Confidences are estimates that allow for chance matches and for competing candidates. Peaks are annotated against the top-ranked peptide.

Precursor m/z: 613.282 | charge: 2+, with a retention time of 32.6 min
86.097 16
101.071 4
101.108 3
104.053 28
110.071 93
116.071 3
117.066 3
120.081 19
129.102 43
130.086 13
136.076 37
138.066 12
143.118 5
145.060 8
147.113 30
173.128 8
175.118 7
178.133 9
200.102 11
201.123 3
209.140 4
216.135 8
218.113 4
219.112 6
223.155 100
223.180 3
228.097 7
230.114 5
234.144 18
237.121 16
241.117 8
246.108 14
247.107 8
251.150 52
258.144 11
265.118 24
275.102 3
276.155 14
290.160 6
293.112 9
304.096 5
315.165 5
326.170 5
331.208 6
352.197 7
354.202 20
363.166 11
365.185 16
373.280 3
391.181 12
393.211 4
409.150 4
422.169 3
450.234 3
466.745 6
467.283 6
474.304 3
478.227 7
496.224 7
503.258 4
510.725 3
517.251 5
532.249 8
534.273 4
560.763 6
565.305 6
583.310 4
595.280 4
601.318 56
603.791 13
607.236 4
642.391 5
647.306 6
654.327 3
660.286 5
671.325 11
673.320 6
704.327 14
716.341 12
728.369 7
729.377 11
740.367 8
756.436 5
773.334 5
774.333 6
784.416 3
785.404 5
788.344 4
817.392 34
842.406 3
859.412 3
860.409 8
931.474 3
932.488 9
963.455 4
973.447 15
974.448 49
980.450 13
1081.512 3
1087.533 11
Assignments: 601.318 -> y5, 129.102 -> y1-H2O, 136.076 -> immonium Y, 817.392 -> y7, 147.113 -> y1, 86.097 -> immonium L/I, 276.155 -> y2, 246.108 -> b3, 130.086 -> y1-NH3, 980.450 -> y8, 716.341 -> y6, 391.181 -> y3, 258.144 -> y2-H2O, 532.249 -> y9-H2O++, 145.060 -> b2, 228.097 -> b3-H2O, 560.763 -> y10-H2O++, 326.170 -> int. DPI, 583.310 -> y5-H2O, 218.113 -> a3, 607.236 -> b6-H2O, 117.066 -> a2, 1081.512 -> y9, 101.108 -> immonium K
Peptide call: SGTYTDPIDEK (99%)
PTMs: none
Calculated mass: 1224.5510 Da
Share of listed intensity explained: 30%
Bonds covered: 8 of 10
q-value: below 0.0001
Precursor neutral mass: 1224.549 Da
Another precursor seems to contribute: HITVNYMMSK (2+), giving 234.144 -> y2, 251.150 -> b2, 352.197 -> b3, 365.185 -> y3, 496.224 -> y4, 565.305 -> b5, 728.369 -> b6, 773.334 -> y6, 859.412 -> b7, 973.447 -> y8

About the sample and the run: Origin (species): Maribacter sp. MAR_2009_72. Proteins were subjected to digestion with trypsin. Instrument = Q Exactive HF; fragmentation = HCD.